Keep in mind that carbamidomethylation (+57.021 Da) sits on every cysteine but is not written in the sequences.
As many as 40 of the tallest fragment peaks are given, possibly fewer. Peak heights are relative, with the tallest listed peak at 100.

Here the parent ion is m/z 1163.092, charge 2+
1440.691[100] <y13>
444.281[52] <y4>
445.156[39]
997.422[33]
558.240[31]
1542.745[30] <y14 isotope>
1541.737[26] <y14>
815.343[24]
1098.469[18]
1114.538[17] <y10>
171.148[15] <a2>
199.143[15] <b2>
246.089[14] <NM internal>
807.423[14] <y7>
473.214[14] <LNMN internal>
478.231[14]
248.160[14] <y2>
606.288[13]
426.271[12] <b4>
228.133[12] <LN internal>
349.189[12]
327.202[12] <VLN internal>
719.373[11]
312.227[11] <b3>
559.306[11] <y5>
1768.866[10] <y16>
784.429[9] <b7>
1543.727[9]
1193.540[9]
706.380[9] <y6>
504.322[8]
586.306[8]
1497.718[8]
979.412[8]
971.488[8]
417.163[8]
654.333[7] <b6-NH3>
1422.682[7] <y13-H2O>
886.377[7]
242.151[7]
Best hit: VVLNMNLTPTQGSYTFDPVTK [99%]
Modifications: none; Chemical formula: C104H165N25O33S; Matched intensity: 60%; Cleavages seen: 12 of 20; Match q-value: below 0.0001; Protein's organism: Homo sapiens; Neutral mass: 2324.169 Da; Residues whose order the peaks leave open: N6-L7, P9-Q11, G12-Y14, P18-V19, T20-K21

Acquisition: The sample was taken from Homo sapiens. Sample details: material: retinal pigment epithelium, organelle-enriched fraction; clinical group: no AMD (Minnesota Grading System stage 1). Proteins were cut into peptides with trypsin. These spectra were measured on Orbitrap Fusion Lumos.